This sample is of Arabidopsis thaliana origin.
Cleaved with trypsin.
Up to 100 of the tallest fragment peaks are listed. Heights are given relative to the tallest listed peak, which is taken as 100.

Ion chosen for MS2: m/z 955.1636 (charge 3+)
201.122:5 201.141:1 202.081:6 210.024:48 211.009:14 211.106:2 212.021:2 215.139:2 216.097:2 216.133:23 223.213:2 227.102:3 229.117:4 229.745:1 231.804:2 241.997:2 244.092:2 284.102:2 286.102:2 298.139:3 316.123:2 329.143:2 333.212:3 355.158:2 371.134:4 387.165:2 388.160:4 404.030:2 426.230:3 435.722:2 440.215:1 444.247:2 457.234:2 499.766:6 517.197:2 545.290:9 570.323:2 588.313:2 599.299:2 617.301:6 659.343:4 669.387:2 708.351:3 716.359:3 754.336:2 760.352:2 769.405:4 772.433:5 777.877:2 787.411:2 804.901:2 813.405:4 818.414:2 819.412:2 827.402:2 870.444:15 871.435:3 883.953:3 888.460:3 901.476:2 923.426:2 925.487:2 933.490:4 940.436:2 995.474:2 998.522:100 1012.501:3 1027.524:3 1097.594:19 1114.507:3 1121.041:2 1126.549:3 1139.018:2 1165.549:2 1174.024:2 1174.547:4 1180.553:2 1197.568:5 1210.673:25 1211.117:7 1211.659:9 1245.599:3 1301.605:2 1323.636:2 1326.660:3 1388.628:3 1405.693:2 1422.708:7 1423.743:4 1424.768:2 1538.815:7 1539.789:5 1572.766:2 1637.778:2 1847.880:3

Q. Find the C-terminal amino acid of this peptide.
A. Arginine [R].

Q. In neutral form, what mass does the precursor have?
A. Subtract 1.00728 from the m/z and multiply the result by 3: 2862.469 Da.

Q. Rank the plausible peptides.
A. EVSKPLDNENAKDNVLVPEIANEVAR
Probability correct: 0.99
Close rivals: none in contention

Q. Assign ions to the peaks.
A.
- y_5, 588.313
- y_6, 659.343
- y_7, 772.433
- y_8, 901.476
- y_9, 998.522
- y_9++, 499.766
- y_10, 1097.594
- y_11, 1210.673
- y_14, 1538.815
- b_2, 229.117
- b_4, 444.247
- b_7, 769.405
- b_9, 1012.501
- b_10, 1126.549
- b_11, 1197.568
- b_11++, 599.299
- b_14++, 777.877
- b_15++, 827.402
- b_16++, 883.953
- b_17++, 933.490
- y_4-NH3, 457.234
- b_2-H2O, 211.106
- b_3-H2O, 298.139
- b_4-H2O, 426.230
- b_9-NH3, 995.474
- b_11-NH3, 1180.553
- b_13-H2O, 1422.708
- b_15-H2O++, 818.414
- a_2, 201.122
- int NE-CO, 216.097
- int SK, 216.133
- int PE, 227.102
- int NE, 244.092
- int DNV, 329.143
- int PLDN, 440.215